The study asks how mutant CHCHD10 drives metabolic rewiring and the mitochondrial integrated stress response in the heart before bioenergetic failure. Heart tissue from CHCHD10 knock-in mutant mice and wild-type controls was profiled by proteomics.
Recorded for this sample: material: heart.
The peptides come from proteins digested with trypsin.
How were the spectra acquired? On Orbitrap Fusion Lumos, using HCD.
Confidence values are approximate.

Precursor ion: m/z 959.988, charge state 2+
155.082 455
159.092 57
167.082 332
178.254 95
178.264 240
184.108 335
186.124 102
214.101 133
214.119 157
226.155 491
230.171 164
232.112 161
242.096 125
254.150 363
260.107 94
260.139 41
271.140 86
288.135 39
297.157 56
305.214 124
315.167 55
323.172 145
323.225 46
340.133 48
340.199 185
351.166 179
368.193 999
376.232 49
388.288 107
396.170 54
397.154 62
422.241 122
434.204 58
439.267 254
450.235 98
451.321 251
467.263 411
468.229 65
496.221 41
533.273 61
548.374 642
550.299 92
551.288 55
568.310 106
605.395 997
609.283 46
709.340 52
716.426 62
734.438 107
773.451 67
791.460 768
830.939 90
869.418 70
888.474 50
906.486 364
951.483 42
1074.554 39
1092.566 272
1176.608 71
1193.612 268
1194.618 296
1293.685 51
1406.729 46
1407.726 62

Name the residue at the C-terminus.
Lysine [K].

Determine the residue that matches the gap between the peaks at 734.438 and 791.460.
Subtraction gives 57.022, which matches the residue mass of glycine (G) (57.021).

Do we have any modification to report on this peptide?
Yes, it carries a TMTpro tag on K15.

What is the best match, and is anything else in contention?
  QMPGVNVTWDGEGPK[+304.2071] (secure)

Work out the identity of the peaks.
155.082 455 int. PG
159.092 57 imm W
167.082 332 n/a
178.254 95 n/a
178.264 240 n/a
184.108 335 n/a
186.124 102 int. VN-CO
214.101 133 n/a
214.119 157 int. VN
226.155 491 n/a
230.171 164 n/a
232.112 161 a_2
242.096 125 b_2-H2O
254.150 363 int. PGV
260.107 94 b_2
260.139 41 int. TW-CO
271.140 86 int. GVN
288.135 39 int. TW
297.157 56 int. NVT-H2O
305.214 124 tag ion
315.167 55 int. NVT
323.172 145 n/a
323.225 46 n/a
340.133 48 b_3-NH3
340.199 185 n/a
351.166 179 n/a
368.193 999 int. PGVN
376.232 49 n/a
388.288 107 n/a
396.170 54 b_4-H2O
397.154 62 b_4-NH3
422.241 122 n/a
434.204 58 n/a
439.267 254 n/a
450.235 98 n/a
451.321 251 y_1
467.263 411 int. PGVNV
468.229 65 n/a
496.221 41 b_5-NH3
533.273 61 n/a
548.374 642 y_2
550.299 92 n/a
551.288 55 n/a
568.310 106 int. PGVNVT
605.395 997 y_3
609.283 46 b_6-H2O
709.340 52 b_7-NH3
716.426 62 y_4-H2O
734.438 107 y_4
773.451 67 y_5-H2O
791.460 768 y_5
830.939 90 n/a
869.418 70 n/a
888.474 50 y_6-H2O
906.486 364 y_6
951.483 42 parent-NH3(2+)
1074.554 39 y_7-H2O
1092.566 272 y_7
1176.608 71 n/a
1193.612 268 y_8
1194.618 296 y_8 13C
1293.685 51 n/a
1406.729 46 y_10
1407.726 62 y_10 13C

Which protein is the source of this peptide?
Pyruvate dehydrogenase protein X component, mitochondrial (Pdhx, Q8BKZ9), residues 342 to 356.